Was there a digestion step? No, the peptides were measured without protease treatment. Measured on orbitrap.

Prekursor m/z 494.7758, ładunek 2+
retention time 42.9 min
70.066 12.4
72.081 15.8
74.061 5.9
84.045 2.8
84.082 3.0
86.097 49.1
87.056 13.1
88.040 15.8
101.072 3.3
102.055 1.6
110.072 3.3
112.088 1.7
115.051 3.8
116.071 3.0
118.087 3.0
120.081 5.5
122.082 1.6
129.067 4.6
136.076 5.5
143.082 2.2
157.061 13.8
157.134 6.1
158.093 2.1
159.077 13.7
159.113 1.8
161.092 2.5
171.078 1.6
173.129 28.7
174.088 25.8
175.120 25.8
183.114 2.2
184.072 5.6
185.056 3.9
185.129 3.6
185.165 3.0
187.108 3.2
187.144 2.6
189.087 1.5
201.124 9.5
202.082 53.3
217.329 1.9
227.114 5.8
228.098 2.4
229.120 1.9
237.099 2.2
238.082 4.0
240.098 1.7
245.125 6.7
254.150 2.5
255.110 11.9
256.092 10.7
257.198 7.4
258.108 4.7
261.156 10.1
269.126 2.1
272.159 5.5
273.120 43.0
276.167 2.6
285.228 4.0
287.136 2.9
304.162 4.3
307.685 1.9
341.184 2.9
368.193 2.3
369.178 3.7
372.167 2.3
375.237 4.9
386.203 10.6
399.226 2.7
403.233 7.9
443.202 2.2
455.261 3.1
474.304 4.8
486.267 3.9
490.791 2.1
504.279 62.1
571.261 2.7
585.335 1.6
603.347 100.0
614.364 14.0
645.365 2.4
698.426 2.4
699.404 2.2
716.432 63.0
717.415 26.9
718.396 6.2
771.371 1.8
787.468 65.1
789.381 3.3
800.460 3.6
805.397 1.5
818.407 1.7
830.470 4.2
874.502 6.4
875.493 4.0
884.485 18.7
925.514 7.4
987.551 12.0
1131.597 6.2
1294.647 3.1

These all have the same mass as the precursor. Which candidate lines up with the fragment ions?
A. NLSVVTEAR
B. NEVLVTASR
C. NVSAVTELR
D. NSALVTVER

NSALVTVER, option D. Ion matches (b and y): 2 for A, 2 for B, 2 for C and 11 for D.

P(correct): 99%
Fragment assignments: 72.081 immonium V, 74.061 immonium T, 84.045 immonium E-H2O, 86.097 immonium L/I, 87.056 a1, 102.055 immonium E, 112.088 immonium R-NH3, 157.134 internal-AL-CO, 158.093 y1-NH3, 159.077 internal-SA, 173.129 internal-VT-CO, 174.088 a2, 175.120 y1, 183.114 internal-VT-H2O, 184.072 b2-H2O, 185.056 b2-NH3, 185.129 internal-AL, 201.124 internal-VT, 202.082 b2, 229.120 internal-VE, 245.125 a3, 254.150 internal-SAL-H2O, 255.110 b3-H2O, 256.092 b3-NH3, 272.159 internal-SAL, 273.120 b3, 287.136 y2-NH3, 304.162 y2, 368.193 b4-H2O, 369.178 b4-NH3, 386.203 b4, 403.233 y3, 486.267 precursor-NH3++, 504.279 y4, 585.335 y5-H2O, 603.347 y5, 698.426 y6-H2O, 699.404 y6-NH3, 716.432 y6, 787.468 y7, 874.502 y8